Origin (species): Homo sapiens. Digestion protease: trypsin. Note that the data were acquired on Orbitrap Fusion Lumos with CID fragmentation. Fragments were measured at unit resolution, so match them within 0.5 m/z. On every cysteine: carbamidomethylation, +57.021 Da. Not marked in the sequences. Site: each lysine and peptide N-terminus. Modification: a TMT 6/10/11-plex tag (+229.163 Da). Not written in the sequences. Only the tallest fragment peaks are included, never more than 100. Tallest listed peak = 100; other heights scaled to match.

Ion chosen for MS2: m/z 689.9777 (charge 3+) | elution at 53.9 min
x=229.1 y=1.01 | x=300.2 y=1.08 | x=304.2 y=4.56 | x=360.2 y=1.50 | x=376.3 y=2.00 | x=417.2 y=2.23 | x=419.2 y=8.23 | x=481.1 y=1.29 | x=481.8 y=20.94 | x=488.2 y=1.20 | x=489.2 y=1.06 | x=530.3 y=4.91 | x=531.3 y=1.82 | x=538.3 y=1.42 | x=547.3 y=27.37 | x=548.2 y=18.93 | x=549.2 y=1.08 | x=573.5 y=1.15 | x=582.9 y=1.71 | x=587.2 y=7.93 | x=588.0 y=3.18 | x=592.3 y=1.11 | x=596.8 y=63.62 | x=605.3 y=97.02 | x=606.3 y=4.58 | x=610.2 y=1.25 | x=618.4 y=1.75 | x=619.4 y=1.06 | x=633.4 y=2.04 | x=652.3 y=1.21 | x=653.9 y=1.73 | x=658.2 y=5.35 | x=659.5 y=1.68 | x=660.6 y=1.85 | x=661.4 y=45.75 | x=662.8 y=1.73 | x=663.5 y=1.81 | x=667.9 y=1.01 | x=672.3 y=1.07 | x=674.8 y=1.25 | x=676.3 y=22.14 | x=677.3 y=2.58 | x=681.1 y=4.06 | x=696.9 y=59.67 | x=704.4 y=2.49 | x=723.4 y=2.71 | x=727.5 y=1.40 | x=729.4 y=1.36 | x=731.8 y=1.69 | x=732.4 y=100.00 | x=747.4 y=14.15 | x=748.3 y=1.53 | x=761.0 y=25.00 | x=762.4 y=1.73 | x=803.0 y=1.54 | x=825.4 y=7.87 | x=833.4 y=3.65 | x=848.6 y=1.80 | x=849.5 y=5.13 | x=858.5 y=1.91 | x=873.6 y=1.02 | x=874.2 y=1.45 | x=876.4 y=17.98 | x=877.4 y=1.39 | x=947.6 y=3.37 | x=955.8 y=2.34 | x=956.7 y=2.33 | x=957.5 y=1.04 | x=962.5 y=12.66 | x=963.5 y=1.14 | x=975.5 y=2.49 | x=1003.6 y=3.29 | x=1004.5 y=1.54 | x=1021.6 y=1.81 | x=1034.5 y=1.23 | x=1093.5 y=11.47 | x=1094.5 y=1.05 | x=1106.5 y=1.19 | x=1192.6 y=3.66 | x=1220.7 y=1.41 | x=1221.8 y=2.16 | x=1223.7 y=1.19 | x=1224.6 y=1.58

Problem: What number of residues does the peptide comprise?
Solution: The peptide has 16 residues.

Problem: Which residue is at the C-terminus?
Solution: Arginine (R).

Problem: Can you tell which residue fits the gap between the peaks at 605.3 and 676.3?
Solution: Gap: 71.0 | Match: alanine (A) | Residue mass: 71.0

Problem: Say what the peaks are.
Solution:
y2 +ER: 304.2
y3 +D: 419.2
y5 +GE: 605.3
y6 +A: 676.3
y7 +A: 747.4
y8 +E: 876.4
y9 +V: 975.5
b3 +QQM[+15.9949]: 633.4
b4 +A: 704.4
b5 +E: 833.4
b5(2+): 417.2
b6 +E: 962.5
b6(2+): 481.8
b7 +M: 1093.5
b7(2+): 547.3
b8 +V: 1192.6
b8(2+): 596.8
b9(2+) +E: 661.4
b10(2+) +A: 696.9
b11(2+) +A: 732.4
b12(2+) +G: 761.0
b13(2+) +E: 825.4
b15(2+) +DE: 947.6
y4-H2O: 530.3
y5-H2O: 587.2
b8-H2O(2+): 588.0
b11-H2O(2+): 723.4
y4-H2O 13C: 531.3
y5 13C: 606.3
y6 13C: 677.3
y7 13C: 748.3
y8 13C: 877.4
b6 13C: 963.5
b7 13C: 1094.5

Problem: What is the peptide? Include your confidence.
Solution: QQM[+15.9949]AEEMVEAAGEDER
Certainty: 0.99

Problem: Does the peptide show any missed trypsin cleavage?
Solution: No missed sites.

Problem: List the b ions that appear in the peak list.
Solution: b3, b4, b5, b6, b7, b8, b9, b10, b11, b12, b13 and b15.

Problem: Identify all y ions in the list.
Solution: y2, y3, y5, y6, y7, y8 and y9.

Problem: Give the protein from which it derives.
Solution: Splicing factor 3B subunit 3 (SF3B3, Q15393), residues 817 to 832.